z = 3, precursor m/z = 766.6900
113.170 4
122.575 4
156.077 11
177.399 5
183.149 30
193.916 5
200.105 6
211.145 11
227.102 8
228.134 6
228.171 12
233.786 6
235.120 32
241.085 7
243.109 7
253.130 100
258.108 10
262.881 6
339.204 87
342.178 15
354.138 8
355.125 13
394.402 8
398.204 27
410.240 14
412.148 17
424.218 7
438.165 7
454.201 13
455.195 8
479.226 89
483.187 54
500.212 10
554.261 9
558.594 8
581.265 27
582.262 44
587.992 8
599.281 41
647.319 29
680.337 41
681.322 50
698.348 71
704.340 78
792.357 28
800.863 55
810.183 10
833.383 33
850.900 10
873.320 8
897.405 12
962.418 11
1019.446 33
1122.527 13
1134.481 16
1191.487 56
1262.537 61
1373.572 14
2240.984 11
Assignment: QENGAVVPLQAGDGEEGPAPEPH
Assignment confidence: 0.90
Modified residues: none
Elemental formula: C97H148N28O37
Precursor mass error: -3.4 ppm
Matched intensity: 86%
Source protein: Proline-rich transmembrane protein 2 (PRRT2, Q7Z6L0)
Species: Homo sapiens
Order not shown by the fragments: Q1-E2, N3-A5, P8-Q10, P18-A19, P20-E21
Marked peaks: y1 156.08, int(PL-CO) 183.15, int(QA) 200.11, int(PL) 211.15, int(PE) 227.10, int(GAV) 228.13, y2-H2O 235.12, b2-NH3 241.09, int(NGA) 243.11, y2 253.13, b2 258.11, int(PLQ) 339.20, int(NGAV) 342.18, b3-H2O 354.14, b3-NH3 355.13, int(PLQA) 410.24, b4-NH3 412.15, y4 479.23, b5-NH3 483.19, b5 500.21, b6-H2O 581.27, b6-NH3 582.26, b6 599.28, y6 647.32, b7-H2O 680.34, b7-NH3 681.32, b7 698.35, y7 704.34, y16-NH3 2+ 792.36, y16 2+ 800.86, y8 833.38, y9 962.42, y10 1019.45, y11 1134.48, y12 1191.49, y13 1262.54, y14-NH3 1373.57

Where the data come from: The biological material was derived from Homo sapiens. Ion dissociation was performed by HCD.